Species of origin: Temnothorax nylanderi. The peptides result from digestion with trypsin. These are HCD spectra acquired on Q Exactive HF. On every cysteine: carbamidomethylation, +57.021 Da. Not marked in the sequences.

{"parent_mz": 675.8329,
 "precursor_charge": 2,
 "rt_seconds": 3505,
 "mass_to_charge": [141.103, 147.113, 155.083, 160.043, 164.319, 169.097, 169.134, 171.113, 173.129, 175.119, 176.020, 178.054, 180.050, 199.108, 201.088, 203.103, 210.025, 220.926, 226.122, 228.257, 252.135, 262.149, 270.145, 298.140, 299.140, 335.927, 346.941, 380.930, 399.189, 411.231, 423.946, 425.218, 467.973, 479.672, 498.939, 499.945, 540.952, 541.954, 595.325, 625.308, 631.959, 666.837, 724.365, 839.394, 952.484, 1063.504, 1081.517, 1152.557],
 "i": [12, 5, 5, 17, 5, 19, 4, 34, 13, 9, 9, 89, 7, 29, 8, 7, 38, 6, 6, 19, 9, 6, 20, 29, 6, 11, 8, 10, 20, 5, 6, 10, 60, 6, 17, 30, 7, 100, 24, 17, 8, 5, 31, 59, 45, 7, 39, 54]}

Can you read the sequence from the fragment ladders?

Neutral mass 1349.651 Da (precursor m/z 675.8329, 2+).

y ladder (C-terminus first), start = water + proton (19.018):
y1 175.119: +156.101 = R
y2 262.149: +87.030 = S
y3 425.218: +163.069 = Y
y5 595.325: +170.107 = maybe A + V, or G + L/I; order not shown
y6 724.365: +129.040 = E
y7 839.394: +115.029 = D
y8 952.484: +113.090 = L/I
y9 1081.517: +129.033 = E
y10 1152.557: +71.040 = A
Spacing between the final y ion and MH+: 198.10 = maybe P + T; order not shown

b fragments, read from the N-terminus, starting with one proton (1.007):
b2 199.108: +198.101 = maybe P + T; order not shown
b3 270.145: +71.037 = A
b4 399.189: +129.044 = E

The steps fix (198.101 Da)AELDE(170.107 Da)YSR, where a mass stands for residues that they leave open. L stands for leucine or isoleucine, which have the same mass.

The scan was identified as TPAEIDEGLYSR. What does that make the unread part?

TP weighs 198.100, for the gap of 198.101.
GL weighs 170.106, for the gap of 170.107.
Whole peptide: calculated 1349.646 Da, measured 1349.651.

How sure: 99%
Identified fragments: 141.103 [internal-PA-CO]; 169.097 [internal-PA]; 171.113 [a2]; 175.119 [y1]; 199.108 [b2]; 201.088 [internal-AE]; 252.135 [b3-H2O]; 262.149 [y2]; 270.145 [b3]; 298.140 [internal-PAE]; 399.189 [b4]; 425.218 [y3]; 595.325 [y5]; 625.308 [y11++]; 724.365 [y6]; 839.394 [y7]; 952.484 [y8]; 1063.504 [y9-H2O]; 1081.517 [y9]; 1152.557 [y10]